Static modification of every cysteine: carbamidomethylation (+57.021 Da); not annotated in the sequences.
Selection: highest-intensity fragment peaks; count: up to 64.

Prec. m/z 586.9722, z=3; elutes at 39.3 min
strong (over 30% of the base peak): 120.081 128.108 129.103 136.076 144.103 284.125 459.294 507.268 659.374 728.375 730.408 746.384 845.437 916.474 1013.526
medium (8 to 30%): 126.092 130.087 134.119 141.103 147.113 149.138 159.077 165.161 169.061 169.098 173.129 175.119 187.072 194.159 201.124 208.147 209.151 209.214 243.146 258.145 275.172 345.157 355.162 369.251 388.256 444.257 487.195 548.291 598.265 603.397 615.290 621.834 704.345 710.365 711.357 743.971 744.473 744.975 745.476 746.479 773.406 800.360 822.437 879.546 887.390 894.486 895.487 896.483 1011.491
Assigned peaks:
147.11: y1 +K
275.17: y2 +Q
388.26: y3 +I
459.29: y4 +A
659.37: y6 +AE
730.41: y7 +A
845.44: y8 +D
916.47: y9 +A
1013.53: y10 +P
507.27: y10²⁺
187.07: b2 +EG
746.38: b7
129.10: y1-H2O
130.09: y1-NH3
258.15: y2-NH3
169.06: b2-H2O
487.20: b5-H2O
615.29: b6-H2O
728.38: b7-H2O
1011.49: b10-H2O
159.08: a2
141.10: int(PA-CO)
169.10: int(PA)
243.15: int(NK)
284.13: int(PAD)
355.16: int(PADA)
120.08: immonium F
Proposed peptide: EGGFNKLPADAAEAIQK, 99%
Modifications: none | Molecular formula: C77H123N21O26 | Calculated monoisotopic mass: 1757.8948 Da | Error: -0.0 ppm | Intensity explained: 56% | Cleavages seen: 10 of 16

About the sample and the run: The sample: organism: mouse cecal microbiota; treatment: 100% U-13C glucose labelling; medium: deoxygenated M9 medium with 0.3 g/L sodium thioglycolate; setting: anaerobic incubation. Cleavage enzyme: trypsin. The spectra come from Orbitrap Fusion Lumos, and fragmentation was by HCD.